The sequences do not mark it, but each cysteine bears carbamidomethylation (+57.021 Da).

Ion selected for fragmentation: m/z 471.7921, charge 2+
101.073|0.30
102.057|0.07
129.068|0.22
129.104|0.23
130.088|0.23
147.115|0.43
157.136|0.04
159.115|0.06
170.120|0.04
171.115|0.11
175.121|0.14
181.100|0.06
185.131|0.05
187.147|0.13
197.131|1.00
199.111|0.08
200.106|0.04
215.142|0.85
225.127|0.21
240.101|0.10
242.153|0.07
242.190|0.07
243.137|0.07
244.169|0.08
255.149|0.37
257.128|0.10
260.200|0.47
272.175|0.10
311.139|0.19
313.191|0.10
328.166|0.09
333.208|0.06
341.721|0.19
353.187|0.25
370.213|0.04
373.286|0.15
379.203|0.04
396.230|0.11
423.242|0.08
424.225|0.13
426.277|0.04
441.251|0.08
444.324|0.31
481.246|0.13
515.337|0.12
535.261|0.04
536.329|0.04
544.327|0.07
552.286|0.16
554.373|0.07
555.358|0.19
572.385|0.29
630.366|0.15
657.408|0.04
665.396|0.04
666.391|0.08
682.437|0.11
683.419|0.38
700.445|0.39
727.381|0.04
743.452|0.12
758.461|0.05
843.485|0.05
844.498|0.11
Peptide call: EIQQAILK 99%
Modified residues: none; Error: +16.0 ppm; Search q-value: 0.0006; Order not fixed by the main ion series: E1-I2
Peak annotations:
101.073|0.30 [imm Q]
102.057|0.07 [a1+]
129.068|0.22 [unassigned]
129.104|0.23 [y1-H2O+]
130.088|0.23 [y1-NH3+]
147.115|0.43 [y1+]
157.136|0.04 [int. AI-CO]
159.115|0.06 [unassigned]
170.120|0.04 [unassigned]
171.115|0.11 [unassigned]
175.121|0.14 [unassigned]
181.100|0.06 [unassigned]
185.131|0.05 [int. AI]
187.147|0.13 [unassigned]
197.131|1.00 [unassigned]
199.111|0.08 [unassigned]
200.106|0.04 [int. QA]
215.142|0.85 [a2+]
225.127|0.21 [b2-H2O+]
240.101|0.10 [unassigned]
242.153|0.07 [int. IQ]
242.190|0.07 [y2-H2O+]
243.137|0.07 [b2+]
244.169|0.08 [unassigned]
255.149|0.37 [unassigned]
257.128|0.10 [int. QQ]
260.200|0.47 [y2+]
272.175|0.10 [unassigned]
311.139|0.19 [unassigned]
313.191|0.10 [int. QAI]
328.166|0.09 [int. QQA]
333.208|0.06 [unassigned]
341.721|0.19 [unassigned]
353.187|0.25 [b3-H2O+]
370.213|0.04 [int. IQQ]
373.286|0.15 [y3+]
379.203|0.04 [unassigned]
396.230|0.11 [unassigned]
423.242|0.08 [unassigned]
424.225|0.13 [unassigned]
426.277|0.04 [int. QAIL]
441.251|0.08 [int. IQQA]
444.324|0.31 [y4+]
481.246|0.13 [b4-H2O+]
515.337|0.12 [unassigned]
535.261|0.04 [unassigned]
536.329|0.04 [unassigned]
544.327|0.07 [unassigned]
552.286|0.16 [b5-H2O+]
554.373|0.07 [unassigned]
555.358|0.19 [y5-NH3+]
572.385|0.29 [y5+]
630.366|0.15 [unassigned]
657.408|0.04 [unassigned]
665.396|0.04 [unassigned]
666.391|0.08 [unassigned]
682.437|0.11 [unassigned]
683.419|0.38 [y6-NH3+]
700.445|0.39 [y6+]
727.381|0.04 [unassigned]
743.452|0.12 [unassigned]
758.461|0.05 [unassigned]
843.485|0.05 [unassigned]
844.498|0.11 [unassigned]

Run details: Sample conditions: material: bacterial cells; medium: meat simulation medium; time: exponential growth phase. Digestion: trypsin. Peptides were fragmented with HCD and the spectra were recorded on Q Exactive HF-X.